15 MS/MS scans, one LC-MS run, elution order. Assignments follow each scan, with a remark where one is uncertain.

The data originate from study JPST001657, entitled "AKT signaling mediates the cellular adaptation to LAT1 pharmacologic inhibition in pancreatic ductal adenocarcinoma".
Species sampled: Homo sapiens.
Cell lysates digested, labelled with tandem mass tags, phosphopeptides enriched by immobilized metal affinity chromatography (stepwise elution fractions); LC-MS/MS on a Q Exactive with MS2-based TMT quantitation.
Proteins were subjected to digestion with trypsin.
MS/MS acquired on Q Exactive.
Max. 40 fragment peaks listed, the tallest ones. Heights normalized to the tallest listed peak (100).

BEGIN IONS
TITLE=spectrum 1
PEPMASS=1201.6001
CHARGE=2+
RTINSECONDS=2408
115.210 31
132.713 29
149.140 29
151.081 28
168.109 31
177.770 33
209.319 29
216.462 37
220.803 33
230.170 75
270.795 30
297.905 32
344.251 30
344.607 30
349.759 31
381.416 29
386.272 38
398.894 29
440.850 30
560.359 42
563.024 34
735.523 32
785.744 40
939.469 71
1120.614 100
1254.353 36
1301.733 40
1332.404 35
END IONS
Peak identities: 230.170: intact tag; 939.469: b6-CH4SO; 560.359: y3; 1301.733: y8-H3PO4; 386.272: b1
Possible peptides:
#1 (+229.16)-RPM(+15.99)EEDGEEK(+229.16)S(+79.97)PSK(+229.16) - 0.60

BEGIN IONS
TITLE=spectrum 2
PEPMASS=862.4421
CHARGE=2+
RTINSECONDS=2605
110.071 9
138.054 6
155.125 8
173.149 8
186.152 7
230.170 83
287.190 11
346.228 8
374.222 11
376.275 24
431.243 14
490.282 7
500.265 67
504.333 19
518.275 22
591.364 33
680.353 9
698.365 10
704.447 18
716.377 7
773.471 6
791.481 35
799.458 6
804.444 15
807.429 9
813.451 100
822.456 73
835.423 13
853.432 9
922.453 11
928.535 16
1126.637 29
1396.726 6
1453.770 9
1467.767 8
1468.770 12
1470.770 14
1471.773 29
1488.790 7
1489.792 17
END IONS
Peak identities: 813.451: precursor-H3PO4 2+; 230.170: intact tag; 500.265: b4-H3PO4; 791.481: y5; 591.364: y3; 1126.637: y8; 376.275: y1; 518.275: b9-H3PO4 2+; 504.333: y2; 704.447: y4; 928.535: y6; 431.243: b3; 835.423: b7-H3PO4; 287.190: b1; 374.222: b2; 922.453: b8-H3PO4; 698.365: b6-H3PO4; 853.432: precursor-H2O 2+; 110.071: H immonium; 346.228: a2; 773.471: y5-H2O
Possible peptides:
#1 (+229.16)-GSGS(+79.97)PTHSLSQK(+229.16) - 0.80
#2 (+229.16)-GSGSPTHS(+79.97)LSQK(+229.16) - 0.15

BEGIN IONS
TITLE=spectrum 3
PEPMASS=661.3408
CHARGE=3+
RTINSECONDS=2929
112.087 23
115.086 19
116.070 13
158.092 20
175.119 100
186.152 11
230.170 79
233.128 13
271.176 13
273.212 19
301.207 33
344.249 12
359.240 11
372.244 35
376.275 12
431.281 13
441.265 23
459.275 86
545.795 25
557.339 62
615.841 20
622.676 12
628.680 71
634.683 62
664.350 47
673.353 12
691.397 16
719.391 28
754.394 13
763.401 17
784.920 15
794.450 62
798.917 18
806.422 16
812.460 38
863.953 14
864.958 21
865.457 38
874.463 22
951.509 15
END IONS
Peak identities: 175.119: y1; 459.275: b3; 230.170: intact tag; 628.680: precursor-H3PO4 3+; 794.450: y8-H3PO4; 557.339: y5; 664.350: b11-H3PO4 2+; 372.244: b2; 301.207: b1; 719.391: b5; 545.795: b8 2+; 112.087: R-NH3 immonium; 441.265: b3-H2O; 158.092: y1-NH3; 273.212: a1; 798.917: b14-H3PO4 2+; 763.401: b13-H3PO4 2+; 691.397: a5; 806.422: b6; 271.176: y2-NH3; 431.281: a3; 344.249: a2; 359.240: y3
Possible peptides:
#1 (+229.16)-AASPYSQRPAS(+79.97)PTAIR - 0.99

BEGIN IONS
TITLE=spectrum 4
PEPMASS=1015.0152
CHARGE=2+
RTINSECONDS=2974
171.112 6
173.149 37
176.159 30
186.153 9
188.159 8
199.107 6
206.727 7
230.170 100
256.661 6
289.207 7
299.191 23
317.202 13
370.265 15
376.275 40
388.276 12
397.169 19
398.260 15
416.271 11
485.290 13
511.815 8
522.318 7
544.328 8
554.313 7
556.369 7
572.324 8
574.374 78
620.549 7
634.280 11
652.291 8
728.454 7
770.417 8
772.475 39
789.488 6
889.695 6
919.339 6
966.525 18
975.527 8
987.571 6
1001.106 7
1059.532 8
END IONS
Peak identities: 230.170: intact tag; 574.374: y3; 376.275: y1; 772.475: y5; 397.169: b1; 398.260: b2-H3PO4; 485.290: b3-H3PO4; 770.417: b6-H3PO4; 572.324: b4-H3PO4; 652.291: b4-H2O; 556.369: y3-H2O; 987.571: y7
Possible peptides:
#1 (+229.16)-S(+79.97)VSSPTSSNTPTPTK(+229.16) - 0.40
#2 (+229.16)-SVS(+79.97)SPTSSNTPTPTK(+229.16) - 0.40
#3 (+229.16)-SVSS(+79.97)PTSSNTPTPTK(+229.16) - 0.20

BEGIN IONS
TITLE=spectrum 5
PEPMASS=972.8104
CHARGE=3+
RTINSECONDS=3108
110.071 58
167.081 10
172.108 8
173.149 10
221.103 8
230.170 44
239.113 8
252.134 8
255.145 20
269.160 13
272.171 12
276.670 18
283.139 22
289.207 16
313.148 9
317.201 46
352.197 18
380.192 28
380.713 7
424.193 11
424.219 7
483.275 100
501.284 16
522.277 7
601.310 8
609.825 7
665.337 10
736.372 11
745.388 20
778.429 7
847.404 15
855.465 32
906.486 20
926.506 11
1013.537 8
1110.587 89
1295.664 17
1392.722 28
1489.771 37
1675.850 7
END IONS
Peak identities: 483.275: b3-H2O; 1110.587: y11; 110.071: H immonium; 317.201: b1; 230.170: intact tag; 1489.771: y15; 855.465: y8; 380.192: int(GQPP); 1392.722: y14; 283.139: int(GQP); 255.145: y2-NH3; 906.486: b7-H3PO4; 745.388: y15 2+; 1295.664: y13; 501.284: b3; 289.207: a1; 272.171: y2; 424.193: int(QHTG); 926.506: y9; 665.337: b11-H3PO4 2+; 313.148: int(QPS); 1013.537: y10; 601.310: b10-H3PO4 2+; 252.134: int(PPG); 172.108: y3 2+; 221.103: int(HT-H2O); 239.113: int(HT); 778.429: b6-H3PO4; 522.277: b8-H3PO4 2+
Possible peptides:
#1 (+229.16)-SPSPPT(+79.97)QHTGQPPGQPSAPSQLSAPR - 0.80
#2 (+229.16)-SPS(+79.97)PPTQHTGQPPGQPSAPSQLSAPR - 0.15

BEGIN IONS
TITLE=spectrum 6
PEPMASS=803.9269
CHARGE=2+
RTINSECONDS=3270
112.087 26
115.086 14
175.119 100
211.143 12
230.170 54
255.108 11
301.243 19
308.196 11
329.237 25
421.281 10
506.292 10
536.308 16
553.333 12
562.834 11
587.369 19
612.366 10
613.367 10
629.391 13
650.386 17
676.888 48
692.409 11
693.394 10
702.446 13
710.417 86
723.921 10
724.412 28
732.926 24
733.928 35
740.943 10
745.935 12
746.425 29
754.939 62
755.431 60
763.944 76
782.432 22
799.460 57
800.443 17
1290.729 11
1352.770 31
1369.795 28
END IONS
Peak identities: 175.119: y1; 710.417: y6; 754.939: precursor-H3PO4 2+; 799.460: b6-H3PO4; 230.170: intact tag; 112.087: R-NH3 immonium; 329.237: b1; 301.243: a1; 536.308: int(PPLLD); 629.391: b4; 308.196: int(PPL); 692.409: y6-H2O; 693.394: y6-NH3; 613.367: y5; 612.366: b4-NH3; 421.281: int(PPLL)
Possible peptides:
#1 (+229.16)-VSGRTS(+79.97)PPLLDR - 0.90

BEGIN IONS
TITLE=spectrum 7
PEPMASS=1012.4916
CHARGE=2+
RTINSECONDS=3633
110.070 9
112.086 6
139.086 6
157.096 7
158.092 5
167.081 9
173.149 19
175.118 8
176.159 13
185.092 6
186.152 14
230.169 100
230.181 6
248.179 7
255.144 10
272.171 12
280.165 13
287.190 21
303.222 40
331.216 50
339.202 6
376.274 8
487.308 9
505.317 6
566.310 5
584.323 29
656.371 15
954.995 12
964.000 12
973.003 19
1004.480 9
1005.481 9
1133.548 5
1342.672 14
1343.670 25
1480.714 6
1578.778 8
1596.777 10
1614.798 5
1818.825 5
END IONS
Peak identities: 230.169: intact tag; 331.216: b1; 303.222: a1; 584.323: b4-H3PO4; 656.371: y6; 1342.672: y12; 272.171: y2; 255.144: y2-NH3; 1005.481: y9 isotope; 487.308: a3; 1004.480: y9; 175.118: y1; 339.202: int(PLQ); 112.086: R-NH3 immonium; 158.092: y1-NH3
Possible peptides:
#1 (+229.16)-TPSS(+79.97)PLQSC(+57.02)TPSLSPR - 0.80
#2 (+229.16)-TPS(+79.97)SPLQSC(+57.02)TPSLSPR - 0.10

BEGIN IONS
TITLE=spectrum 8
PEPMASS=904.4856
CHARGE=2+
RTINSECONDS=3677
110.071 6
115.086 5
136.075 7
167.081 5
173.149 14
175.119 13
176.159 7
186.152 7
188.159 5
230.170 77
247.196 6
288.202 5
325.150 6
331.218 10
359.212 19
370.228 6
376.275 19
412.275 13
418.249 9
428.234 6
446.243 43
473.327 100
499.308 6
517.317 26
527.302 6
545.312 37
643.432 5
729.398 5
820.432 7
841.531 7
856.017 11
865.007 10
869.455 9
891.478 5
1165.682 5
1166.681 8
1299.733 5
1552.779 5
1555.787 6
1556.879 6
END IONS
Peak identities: 473.327: y2; 230.170: intact tag; 446.243: b2; 545.312: b3; 517.317: a3; 376.275: y1; 359.212: b1; 331.218: a1; 869.455: b7-H3PO4; 418.249: a2; 1166.681: y10-H3PO4 isotope; 841.531: y6; 527.302: b3-H2O; 428.234: b2-H2O; 1165.682: y10-H3PO4; 643.432: y4; 729.398: b5
Possible peptides:
#1 (+229.16)-ESVPSAS(+79.97)PTGIPK(+229.16) - 0.95

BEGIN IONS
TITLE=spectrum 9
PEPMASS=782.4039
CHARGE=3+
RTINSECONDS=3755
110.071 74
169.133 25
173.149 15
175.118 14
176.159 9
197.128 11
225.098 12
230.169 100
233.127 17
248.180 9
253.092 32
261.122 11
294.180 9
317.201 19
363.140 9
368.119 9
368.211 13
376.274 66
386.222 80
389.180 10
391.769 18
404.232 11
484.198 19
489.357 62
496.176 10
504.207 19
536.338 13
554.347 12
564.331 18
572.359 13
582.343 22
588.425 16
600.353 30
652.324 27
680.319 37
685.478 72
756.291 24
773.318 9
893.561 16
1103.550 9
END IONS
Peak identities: 230.169: intact tag; 386.222: b2-H3PO4; 110.071: H immonium; 685.478: y4; 376.274: y1; 489.357: y2; 680.319: b4; 253.092: int(DH); 652.324: a4; 169.133: int(PV-CO); 756.291: int(PYQDHD); 582.343: b4-H3PO4; 504.207: int(PYQD); 317.201: b1; 484.198: b2; 391.769: y5 2+; 233.127: int(PY-CO); 893.561: y6-NH3; 588.425: y3; 225.098: int(DH-CO); 197.128: int(PV); 261.122: int(PY); 389.180: int(PYQ); 496.176: int(QDHD); 294.180: int(PVP); 368.119: int(DHD)
Possible peptides:
#1 (+229.16)-SS(+79.97)PVPYQDHDQPPVLK(+229.16) - 0.98

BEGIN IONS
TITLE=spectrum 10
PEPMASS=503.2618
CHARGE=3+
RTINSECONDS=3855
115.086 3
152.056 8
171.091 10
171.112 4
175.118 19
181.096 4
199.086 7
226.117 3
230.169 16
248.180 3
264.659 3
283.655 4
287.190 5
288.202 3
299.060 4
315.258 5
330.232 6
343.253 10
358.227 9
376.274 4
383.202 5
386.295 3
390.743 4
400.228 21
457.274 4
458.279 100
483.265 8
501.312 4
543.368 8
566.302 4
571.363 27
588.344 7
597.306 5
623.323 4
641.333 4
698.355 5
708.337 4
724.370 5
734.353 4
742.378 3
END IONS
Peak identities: 458.279: b2; 571.363: b3; 400.228: y3; 175.118: y1; 230.169: intact tag; 343.253: b1; 543.368: a3; 483.265: y4-H3PO4; 383.202: y3-NH3; 315.258: a1; 641.333: y6-H3PO4; 742.378: y7-H3PO4; 226.117: int(PQ)
Possible peptides:
#1 (+229.16)-LDIPTGTT(+79.97)PQR - 0.95

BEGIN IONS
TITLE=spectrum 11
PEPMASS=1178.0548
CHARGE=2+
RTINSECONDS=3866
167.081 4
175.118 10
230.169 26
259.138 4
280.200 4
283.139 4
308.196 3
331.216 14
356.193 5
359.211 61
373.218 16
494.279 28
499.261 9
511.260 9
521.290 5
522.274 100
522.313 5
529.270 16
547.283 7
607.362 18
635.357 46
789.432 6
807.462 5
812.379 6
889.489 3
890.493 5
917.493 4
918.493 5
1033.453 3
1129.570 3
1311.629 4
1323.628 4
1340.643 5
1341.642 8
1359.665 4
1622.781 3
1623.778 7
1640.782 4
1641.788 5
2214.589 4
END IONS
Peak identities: 522.274: b2; 359.211: b1; 635.357: b3; 494.279: a2; 230.169: intact tag; 607.362: a3; 373.218: y3; 529.270: y5-H3PO4; 331.216: a1; 175.118: y1; 1341.642: y13-H3PO4 isotope; 789.432: b5; 1340.643: y13-H3PO4; 356.193: y3-NH3; 917.493: b6; 259.138: y2-NH3; 283.139: int(PGQ); 889.489: a6; 308.196: int(PPL); 1033.453: y10-H3PO4; 1622.781: y16-H3PO4
Possible peptides:
#1 (+229.16)-EYIPGQPPLSQSSDSS(+79.97)PTR - 0.40
#2 (+229.16)-EYIPGQPPLS(+79.97)QSSDSSPTR - 0.20
#3 (+229.16)-EYIPGQPPLSQS(+79.97)SDSSPTR - 0.15
#4 (+229.16)-EYIPGQPPLSQSS(+79.97)DSSPTR - 0.15

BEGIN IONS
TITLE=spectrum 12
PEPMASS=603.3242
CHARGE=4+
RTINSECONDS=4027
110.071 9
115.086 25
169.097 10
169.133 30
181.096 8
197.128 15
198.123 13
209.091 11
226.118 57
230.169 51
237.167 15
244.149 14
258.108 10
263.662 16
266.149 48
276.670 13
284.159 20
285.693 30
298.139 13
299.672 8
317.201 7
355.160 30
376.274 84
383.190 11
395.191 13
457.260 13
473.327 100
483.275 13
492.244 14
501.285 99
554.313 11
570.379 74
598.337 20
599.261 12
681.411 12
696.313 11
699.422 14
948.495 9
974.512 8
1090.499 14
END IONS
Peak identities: 473.327: y2; 501.285: b3-H3PO4; 376.274: y1; 570.379: y3; 226.118: int(PQ); 230.169: intact tag; 266.149: int(PPA); 355.160: int(PQE); 169.133: int(PV-CO); 285.693: y3 2+; 598.337: b4-H3PO4; 284.159: int(PVS); 197.128: int(PV); 237.167: y2 2+; 492.244: int(PPPAE); 1090.499: b8; 699.422: y4; 198.123: int(PQ-CO); 395.191: int(PPAE); 298.139: int(PAE); 681.411: y4-H2O; 599.261: b3; 554.313: y8-NH3 2+; 696.313: b4; 258.108: int(QE); 169.097: int(PA); 317.201: b1
Possible peptides:
#1 (+229.16)-ST(+79.97)TPPPAEPVSLPQEPPK(+229.16) - 0.45
#2 (+229.16)-STT(+79.97)PPPAEPVSLPQEPPK(+229.16) - 0.45

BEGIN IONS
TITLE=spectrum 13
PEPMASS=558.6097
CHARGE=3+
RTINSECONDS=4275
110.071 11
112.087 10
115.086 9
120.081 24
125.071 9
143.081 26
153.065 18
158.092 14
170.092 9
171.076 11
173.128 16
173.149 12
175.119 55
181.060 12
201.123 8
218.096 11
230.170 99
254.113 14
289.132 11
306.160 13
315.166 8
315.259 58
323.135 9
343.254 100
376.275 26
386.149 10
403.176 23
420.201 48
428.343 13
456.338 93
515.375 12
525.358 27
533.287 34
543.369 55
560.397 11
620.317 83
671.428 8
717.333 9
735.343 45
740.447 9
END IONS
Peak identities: 343.254: b1; 230.170: intact tag; 456.338: b2; 620.317: y5; 315.259: a1; 175.119: y1; 543.369: b3; 420.201: y3; 735.343: y6; 533.287: y4; 525.358: b3-H2O; 403.176: y3-NH3; 173.128: int(LS-CO); 158.092: y1-NH3; 428.343: a2; 306.160: y2; 515.375: a3; 289.132: y2-NH3; 112.087: R-NH3 immonium; 717.333: y6-H2O; 740.447: b5-H3PO4; 671.428: b4; 315.166: int(SLN); 201.123: int(LS)
Possible peptides:
#1 (+229.16)-ILSQS(+79.97)TDSLNMR - 0.80
#2 (+229.16)-ILSQST(+79.97)DSLNMR - 0.20

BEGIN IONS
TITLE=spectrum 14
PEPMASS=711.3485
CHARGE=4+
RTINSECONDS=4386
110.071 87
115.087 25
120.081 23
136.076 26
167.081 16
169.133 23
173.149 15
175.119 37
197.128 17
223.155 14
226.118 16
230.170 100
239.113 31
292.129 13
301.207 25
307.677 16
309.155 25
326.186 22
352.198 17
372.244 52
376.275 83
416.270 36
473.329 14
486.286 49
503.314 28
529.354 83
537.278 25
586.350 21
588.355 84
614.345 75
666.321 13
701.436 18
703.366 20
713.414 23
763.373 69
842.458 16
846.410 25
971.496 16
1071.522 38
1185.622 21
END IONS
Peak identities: 230.170: intact tag; 110.071: H immonium; 614.345: b4; 763.373: y6; 372.244: b2; 486.286: b3; 1071.522: y9-H3PO4; 175.119: y1; 239.113: int(HT); 846.410: y7-H3PO4; 537.278: y4; 301.207: b1; 120.081: F immonium; 713.414: b5; 586.350: a4; 1185.622: b9; 703.366: b11-H2O 2+; 352.198: int(TLH); 226.118: int(PQ); 842.458: b6; 971.496: b7; 666.321: y5
Possible peptides:
#1 (+229.16)-AANQVEETLHTHLPQT(+79.97)PETNFR - 0.99

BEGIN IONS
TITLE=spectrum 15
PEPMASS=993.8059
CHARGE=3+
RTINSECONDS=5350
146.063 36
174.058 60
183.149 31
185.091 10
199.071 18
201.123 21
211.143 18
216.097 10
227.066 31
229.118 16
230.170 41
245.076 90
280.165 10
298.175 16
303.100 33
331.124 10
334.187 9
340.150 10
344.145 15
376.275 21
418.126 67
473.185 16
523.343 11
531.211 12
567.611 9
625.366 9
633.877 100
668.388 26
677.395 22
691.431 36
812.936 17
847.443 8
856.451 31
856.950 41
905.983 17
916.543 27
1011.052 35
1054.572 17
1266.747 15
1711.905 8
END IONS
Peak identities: 633.877: y9 2+; 245.076: int(ED); 418.126: b3; 174.058: b1; 230.170: intact tag; 856.950: y14-H3PO4 2+ isotope; 691.431: y4; 146.063: a1; 1011.052: y17-H3PO4 2+; 303.100: b2; 856.451: y14-H3PO4 2+; 227.066: int(ED-H2O); 183.149: int(PL-CO); 916.543: y6; 668.388: y10-H3PO4 2+; 376.275: y1; 201.123: int(DL-CO); 211.143: int(PL); 905.983: y15-H3PO4 2+; 1054.572: y18-H3PO4 2+; 812.936: y13-H3PO4 2+; 473.185: int(EDLD); 229.118: int(DL); 298.175: int(SPL); 1266.747: y9; 344.145: int(DLD); 531.211: b4; 523.343: y2; 185.091: int(SP); 216.097: int(QS); 331.124: int(DQS); 280.165: int(SPL-H2O); 625.366: y9-NH3 2+; 1711.905: y14-H3PO4
Possible peptides:
#1 (+42.01)-MEDLDQSPLVSSSDS(+79.97)PPRPQPAFK(+229.16) - 0.55
#2 (+42.01)-MEDLDQSPLVSS(+79.97)SDSPPRPQPAFK(+229.16) - 0.20
#3 (+42.01)-MEDLDQSPLVSSS(+79.97)DSPPRPQPAFK(+229.16) - 0.20